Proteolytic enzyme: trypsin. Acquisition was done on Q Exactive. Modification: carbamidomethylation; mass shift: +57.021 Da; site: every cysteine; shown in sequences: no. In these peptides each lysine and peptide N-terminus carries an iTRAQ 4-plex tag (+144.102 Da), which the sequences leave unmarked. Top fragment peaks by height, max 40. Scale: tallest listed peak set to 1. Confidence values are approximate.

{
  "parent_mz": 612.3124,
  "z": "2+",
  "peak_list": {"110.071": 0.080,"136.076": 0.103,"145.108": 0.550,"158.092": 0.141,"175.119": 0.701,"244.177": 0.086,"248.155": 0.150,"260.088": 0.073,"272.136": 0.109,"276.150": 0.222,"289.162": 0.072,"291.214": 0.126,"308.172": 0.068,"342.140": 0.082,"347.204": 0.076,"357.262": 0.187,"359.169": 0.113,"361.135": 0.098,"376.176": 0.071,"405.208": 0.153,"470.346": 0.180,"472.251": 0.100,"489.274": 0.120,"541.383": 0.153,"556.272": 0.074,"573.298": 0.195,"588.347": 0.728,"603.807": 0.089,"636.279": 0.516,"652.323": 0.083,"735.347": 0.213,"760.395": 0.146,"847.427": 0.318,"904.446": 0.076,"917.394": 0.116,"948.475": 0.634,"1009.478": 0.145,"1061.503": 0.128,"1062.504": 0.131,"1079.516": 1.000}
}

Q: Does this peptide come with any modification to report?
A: Nope.

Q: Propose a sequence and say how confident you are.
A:
* MTSGDVLSNR	0.99

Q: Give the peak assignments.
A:
145.108,whole tag
158.092,y_1-NH3
175.119,y_1
248.155,a_1
260.088,int. SGD
272.136,y_2-NH3
276.150,b_1
289.162,y_2
359.169,y_3-NH3
361.135,int. TSGD
472.251,y_4-NH3
489.274,y_4
588.347,y_5
636.279,b_5
735.347,b_6
760.395,y_7
847.427,y_8
948.475,y_9